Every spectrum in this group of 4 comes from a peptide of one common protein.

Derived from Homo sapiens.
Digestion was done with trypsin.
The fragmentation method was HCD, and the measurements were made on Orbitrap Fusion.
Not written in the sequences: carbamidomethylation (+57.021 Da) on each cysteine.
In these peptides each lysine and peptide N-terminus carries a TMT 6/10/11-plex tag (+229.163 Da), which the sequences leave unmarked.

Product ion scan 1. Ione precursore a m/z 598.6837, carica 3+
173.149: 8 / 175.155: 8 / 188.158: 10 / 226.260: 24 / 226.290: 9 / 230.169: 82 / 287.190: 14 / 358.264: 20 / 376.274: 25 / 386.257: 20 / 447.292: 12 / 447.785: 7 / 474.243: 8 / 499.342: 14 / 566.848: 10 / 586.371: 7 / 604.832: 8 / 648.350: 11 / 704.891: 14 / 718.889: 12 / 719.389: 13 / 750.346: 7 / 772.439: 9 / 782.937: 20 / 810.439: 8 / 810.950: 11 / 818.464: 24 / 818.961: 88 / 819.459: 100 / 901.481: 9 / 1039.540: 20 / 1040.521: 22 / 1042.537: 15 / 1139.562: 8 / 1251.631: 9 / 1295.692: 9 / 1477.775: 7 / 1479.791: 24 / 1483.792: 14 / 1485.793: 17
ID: GVLSGEECKK (high, 99%)
Annotation: {"y1": 376.274, "y6^2": 604.832, "y7": 1295.692, "y7^2": 648.350, "y8^2": 704.891, "b1": 287.190, "b2": 386.257, "b3": 499.342, "b4": 586.371, "b6": 772.439, "b7": 901.481, "a2": 358.264, "whole tag": 230.169}

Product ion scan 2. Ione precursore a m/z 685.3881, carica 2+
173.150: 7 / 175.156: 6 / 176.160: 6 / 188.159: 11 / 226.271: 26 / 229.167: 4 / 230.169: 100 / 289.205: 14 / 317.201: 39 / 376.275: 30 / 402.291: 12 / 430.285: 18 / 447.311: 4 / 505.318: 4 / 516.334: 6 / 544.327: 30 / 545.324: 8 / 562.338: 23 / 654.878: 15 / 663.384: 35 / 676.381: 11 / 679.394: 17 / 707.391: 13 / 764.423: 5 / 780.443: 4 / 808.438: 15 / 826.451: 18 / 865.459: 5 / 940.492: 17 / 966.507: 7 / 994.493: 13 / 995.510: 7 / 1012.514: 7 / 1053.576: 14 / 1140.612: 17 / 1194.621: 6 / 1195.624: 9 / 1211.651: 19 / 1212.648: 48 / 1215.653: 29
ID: SLNYTGEK (high, 99%)
Annotation: {"y1": 376.275, "y2": 505.318, "y3": 562.338, "y4": 663.384, "y5": 826.451, "y6": 940.492, "y7": 1053.576, "b1": 317.201, "b2": 430.285, "b3": 544.327, "b4": 707.391, "b5": 808.438, "b6": 865.459, "b7": 994.493, "a1": 289.205, "a2": 402.291, "a3": 516.334, "a4": 679.394, "a5": 780.443, "a7": 966.507, "precursor-H2O^2": 676.381, "whole tag": 230.169}

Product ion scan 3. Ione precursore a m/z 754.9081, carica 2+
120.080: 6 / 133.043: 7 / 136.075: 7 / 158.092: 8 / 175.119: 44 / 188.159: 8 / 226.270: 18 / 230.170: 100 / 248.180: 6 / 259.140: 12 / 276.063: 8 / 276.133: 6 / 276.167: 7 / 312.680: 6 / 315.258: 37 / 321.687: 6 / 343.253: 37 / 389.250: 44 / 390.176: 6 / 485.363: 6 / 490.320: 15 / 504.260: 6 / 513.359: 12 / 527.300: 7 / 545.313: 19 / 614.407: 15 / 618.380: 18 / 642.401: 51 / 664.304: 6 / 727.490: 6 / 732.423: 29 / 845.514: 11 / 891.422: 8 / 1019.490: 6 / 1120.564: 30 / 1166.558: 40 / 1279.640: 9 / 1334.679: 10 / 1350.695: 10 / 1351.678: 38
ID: IFQNLCDITR (high, 99%)
Annotation: {"y1": 175.119, "y2": 276.167, "y3": 389.250, "y5": 664.304, "y8": 1019.490, "y9": 1166.558, "b1": 343.253, "b2": 490.320, "b3": 618.380, "b4": 732.423, "b5": 845.514, "b7": 1120.564, "y1-NH3": 158.092, "y2-NH3": 259.140, "a1": 315.258, "CD internal": 276.063, "FQ internal": 276.133, "FQN internal": 390.176, "immonium F": 120.080, "immonium C(cam)": 133.043, "whole tag": 230.170}

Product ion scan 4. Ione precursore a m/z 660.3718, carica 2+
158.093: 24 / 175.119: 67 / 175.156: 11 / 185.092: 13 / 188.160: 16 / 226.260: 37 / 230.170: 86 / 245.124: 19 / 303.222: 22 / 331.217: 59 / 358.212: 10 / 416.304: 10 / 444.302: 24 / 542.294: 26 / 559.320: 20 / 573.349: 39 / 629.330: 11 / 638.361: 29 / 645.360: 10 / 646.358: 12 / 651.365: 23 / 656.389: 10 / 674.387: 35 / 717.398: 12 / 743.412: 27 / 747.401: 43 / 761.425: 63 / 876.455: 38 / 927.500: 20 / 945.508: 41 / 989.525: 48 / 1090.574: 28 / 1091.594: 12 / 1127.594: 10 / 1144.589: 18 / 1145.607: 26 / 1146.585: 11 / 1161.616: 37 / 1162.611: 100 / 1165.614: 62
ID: TIETSPSLSR (high, 99%)
Annotation: {"y1": 175.119, "y5": 559.320, "y6": 646.358, "y7": 747.401, "y8": 876.455, "y9": 989.525, "b1": 331.217, "b2": 444.302, "b3": 573.349, "b4": 674.387, "b5": 761.425, "b7": 945.508, "y1-NH3": 158.093, "y2-NH3": 245.124, "y3-NH3": 358.212, "y5-NH3": 542.294, "y6-NH3": 629.330, "b4-H2O": 656.389, "b5-H2O": 743.412, "b7-H2O": 927.500, "a1": 303.222, "a2": 416.304, "precursor-H2O^2": 651.365, "SP internal": 185.092, "whole tag": 230.170}

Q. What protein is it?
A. Fanconi anemia group I protein (FANCI, Q9NVI1).

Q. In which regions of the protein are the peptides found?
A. GVLSGEECKK (149-158), TIETSPSLSR (403-412), IFQNLCDITR (870-879), SLNYTGEK (1222-1229).

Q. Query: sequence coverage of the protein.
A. They account for 38 of the protein's 1328 residues (3%).